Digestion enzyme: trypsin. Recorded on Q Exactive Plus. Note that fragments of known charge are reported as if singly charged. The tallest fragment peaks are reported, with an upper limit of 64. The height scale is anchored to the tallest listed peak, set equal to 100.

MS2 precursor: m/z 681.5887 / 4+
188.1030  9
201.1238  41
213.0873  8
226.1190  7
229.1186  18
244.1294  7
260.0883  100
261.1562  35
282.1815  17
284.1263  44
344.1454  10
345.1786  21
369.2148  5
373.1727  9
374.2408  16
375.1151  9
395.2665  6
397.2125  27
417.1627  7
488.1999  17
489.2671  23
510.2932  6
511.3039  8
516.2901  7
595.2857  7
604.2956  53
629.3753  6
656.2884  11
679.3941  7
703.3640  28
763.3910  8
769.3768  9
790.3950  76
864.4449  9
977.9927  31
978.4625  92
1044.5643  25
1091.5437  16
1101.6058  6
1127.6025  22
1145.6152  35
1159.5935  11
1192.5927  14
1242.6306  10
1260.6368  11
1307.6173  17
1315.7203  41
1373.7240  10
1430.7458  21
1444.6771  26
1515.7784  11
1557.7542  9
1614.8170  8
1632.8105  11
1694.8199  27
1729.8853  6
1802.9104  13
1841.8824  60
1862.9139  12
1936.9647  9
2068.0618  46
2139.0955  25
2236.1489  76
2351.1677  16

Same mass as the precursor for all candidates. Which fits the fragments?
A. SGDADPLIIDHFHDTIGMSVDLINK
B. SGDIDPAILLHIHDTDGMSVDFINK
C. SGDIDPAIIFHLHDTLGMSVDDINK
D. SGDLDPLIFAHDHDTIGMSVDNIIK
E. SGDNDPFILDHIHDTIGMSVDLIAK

Answer: C
Compare the matched b and y ions: 8 for A, 13 for B, 26 for C, 8 for D and 1 for E.

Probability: 99%
Assigned peaks: 201.1238 -> internal DI-CO, 213.0873 -> internal DP, 229.1186 -> internal DI, 244.1294 -> y2-NH3, 260.0883 -> b3, 261.1562 -> y2, 282.1815 -> internal PAI, 284.1263 -> internal DPA, 344.1454 -> internal DID, 345.1786 -> a4, 373.1727 -> b4, 374.2408 -> y3, 395.2665 -> internal PAII, 417.1627 -> internal SVDD, 488.1999 -> b5, 489.2671 -> y4, 511.3039 -> internal IIFH, 604.2956 -> y5, 656.2884 -> b7, 679.3941 -> internal PAIIFH, 703.3640 -> y6, 769.3768 -> b8, 790.3950 -> y7, 864.4449 -> b9-H2O, 977.9927 -> y17++, 978.4625 -> y9, 1091.5437 -> y10, 1192.5927 -> y11, 1307.6173 -> y12, 1444.6771 -> y13, 1557.7542 -> y14, 1632.8105 -> b15, 1694.8199 -> y15, 1802.9104 -> b17, 1841.8824 -> y16, 1936.9647 -> y17-H2O, 2068.0618 -> y18, 2139.0955 -> y19, 2236.1489 -> y20, 2351.1677 -> y21